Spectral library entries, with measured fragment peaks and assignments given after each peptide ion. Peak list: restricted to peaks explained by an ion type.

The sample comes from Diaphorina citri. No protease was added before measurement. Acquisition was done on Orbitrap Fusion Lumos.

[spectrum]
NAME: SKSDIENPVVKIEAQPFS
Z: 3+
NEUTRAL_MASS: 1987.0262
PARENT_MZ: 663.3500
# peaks
101.071 16% <immonium Q>, 102.055 17% <immonium E>, 120.081 37% <immonium F>, 216.134 21% <b2>, 235.106 16% <y2-18>
253.117 22% <y2>, 332.160 37% <y3-18>, 350.171 100% <y3>, 531.278 16% <b5>, 660.320 24% <b6>
720.394 17% <b13^2>, 755.912 35% <b14^2>, 757.334 16% <b7-17>, 774.361 79% <b7>, 811.428 23% <b15-17^2>
819.940 58% <b15^2>, 970.485 31% <b9>, 1069.549 47% <b10>
Confidence: 0.99